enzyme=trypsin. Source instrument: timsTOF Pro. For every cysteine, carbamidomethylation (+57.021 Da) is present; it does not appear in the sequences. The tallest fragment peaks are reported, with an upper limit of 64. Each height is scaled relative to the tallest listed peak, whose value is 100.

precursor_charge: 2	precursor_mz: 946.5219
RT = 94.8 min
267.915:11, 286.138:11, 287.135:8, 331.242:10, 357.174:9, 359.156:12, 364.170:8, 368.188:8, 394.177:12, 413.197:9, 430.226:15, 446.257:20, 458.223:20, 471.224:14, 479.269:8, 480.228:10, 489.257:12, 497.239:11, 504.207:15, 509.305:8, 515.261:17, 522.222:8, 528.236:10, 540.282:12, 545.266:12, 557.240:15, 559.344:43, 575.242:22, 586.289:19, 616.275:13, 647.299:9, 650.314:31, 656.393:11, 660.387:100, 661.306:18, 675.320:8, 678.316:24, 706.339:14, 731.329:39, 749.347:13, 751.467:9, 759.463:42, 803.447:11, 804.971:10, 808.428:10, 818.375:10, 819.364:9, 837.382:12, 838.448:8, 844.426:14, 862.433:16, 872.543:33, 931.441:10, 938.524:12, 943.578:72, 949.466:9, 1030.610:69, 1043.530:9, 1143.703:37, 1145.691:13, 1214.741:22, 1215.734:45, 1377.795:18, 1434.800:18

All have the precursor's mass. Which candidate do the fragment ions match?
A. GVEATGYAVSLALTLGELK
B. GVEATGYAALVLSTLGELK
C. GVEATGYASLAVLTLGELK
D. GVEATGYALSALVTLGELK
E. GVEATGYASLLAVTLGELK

Chosen: D (GVEATGYALSALVTLGELK). Matching b and y ions: 12 for A, 12 for B, 15 for C, 18 for D and 15 for E.

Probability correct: 99%
Peaks accounted for: 446.257: y4, 559.344: y5, 660.387: y6, 759.463: y7, 872.543: y8, 943.578: y9, 1030.610: y10, 1143.703: y11, 1214.741: y12, 1377.795: y13, 1434.800: y14, 286.138: b3, 357.174: b4, 458.223: b5, 678.316: b7, 749.347: b8, 862.433: b9, 949.466: b10, 497.239: b6-H2O, 731.329: b8-H2O, 844.426: b9-H2O, 931.441: b10-H2O, 430.226: a5, 650.314: a7, 359.156: internal EATG